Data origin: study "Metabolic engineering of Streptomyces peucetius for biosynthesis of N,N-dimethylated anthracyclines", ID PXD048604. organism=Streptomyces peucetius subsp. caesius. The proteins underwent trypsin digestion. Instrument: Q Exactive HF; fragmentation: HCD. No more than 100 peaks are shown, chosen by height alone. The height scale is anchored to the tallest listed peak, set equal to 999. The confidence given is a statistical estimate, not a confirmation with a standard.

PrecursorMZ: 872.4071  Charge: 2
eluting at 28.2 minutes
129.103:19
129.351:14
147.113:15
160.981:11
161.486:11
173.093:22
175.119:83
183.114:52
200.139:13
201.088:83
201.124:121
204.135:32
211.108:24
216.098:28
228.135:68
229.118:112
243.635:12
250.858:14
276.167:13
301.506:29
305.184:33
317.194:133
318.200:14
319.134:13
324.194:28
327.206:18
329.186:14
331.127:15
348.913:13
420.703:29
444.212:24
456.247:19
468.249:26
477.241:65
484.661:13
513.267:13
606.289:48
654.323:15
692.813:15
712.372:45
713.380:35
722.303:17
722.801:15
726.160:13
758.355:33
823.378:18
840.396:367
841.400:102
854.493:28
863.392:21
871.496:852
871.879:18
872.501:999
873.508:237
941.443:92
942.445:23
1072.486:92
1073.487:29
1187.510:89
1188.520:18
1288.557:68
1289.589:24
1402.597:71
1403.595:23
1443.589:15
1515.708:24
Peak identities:
y1: 175.119
LN-CO internal: 200.139
a2: 201.124
b2-H2O: 211.108
NT internal: 216.098
LN internal: 228.135
b2: 229.118
y2: 276.167
b3-H2O: 324.194
NTD internal: 331.127
y7++: 420.703
LNTD internal: 444.212
b4: 456.247
y4: 477.241
y5: 606.289
y13++: 758.355
y7-NH3: 823.378
y7: 840.396
y7 iso1: 841.400
precursor-H2O++: 863.392
y8: 941.443
y8 iso1: 942.445
y9: 1072.486
y9 iso1: 1073.487
y10: 1187.510
y10 iso1: 1188.520
y11: 1288.557
y12: 1402.597
y12 iso1: 1403.595
Call: EVLNTDMTPHESNTR (prob. 0.99)
Formula: C70H114N22O28S; Intensity explained: 37%; Bond coverage: 11 of 14; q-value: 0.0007; Order taken from the database: E1-V2, P9-H10, S12-N13